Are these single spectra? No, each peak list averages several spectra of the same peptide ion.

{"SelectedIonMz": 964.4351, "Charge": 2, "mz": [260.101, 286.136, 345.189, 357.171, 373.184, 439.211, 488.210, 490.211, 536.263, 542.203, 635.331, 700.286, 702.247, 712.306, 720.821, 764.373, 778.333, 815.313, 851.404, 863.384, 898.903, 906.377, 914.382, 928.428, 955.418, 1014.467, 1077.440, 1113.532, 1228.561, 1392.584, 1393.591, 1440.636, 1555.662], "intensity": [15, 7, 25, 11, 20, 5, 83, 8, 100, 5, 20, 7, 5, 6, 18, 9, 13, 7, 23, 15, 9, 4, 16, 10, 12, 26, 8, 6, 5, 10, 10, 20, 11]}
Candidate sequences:
1) MAGIDPDDVYSEVPYEK	0.99
Theoretical neutral mass: 1926.8557 Da | Stretches of unproven order: P6-D7, Y15-K17
Identified fragments: 439.211: y3 +YEK | 536.263: y4 +P | 635.331: y5 +V | 764.373: y6 +E | 851.404: y7 +S | 1014.467: y8 +Y | 1113.532: y9 +V | 1228.561: y10 +D | 1440.636: y12 +PD | 720.821: y12++ | 1555.662: y13 +D | 778.333: y13++ | 863.384: y15++ +GI | 898.903: y16++ +A | 260.101: b3 +MAG | 373.184: b4 +I | 488.210: b5 +D | 700.286: b7 +PD | 815.313: b8 +D | 914.382: b9 +V | 1077.440: b10 +Y | 1392.584: b13 +SEV | 712.306: y12-NH3++ | 345.189: a4 | 955.418: precursor-H2O++ | 286.136: int(GID) | 357.171: int(AGID) | 1393.591: b13 M+1

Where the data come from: Sample from Zea mays. Peptide fragmentation: CID.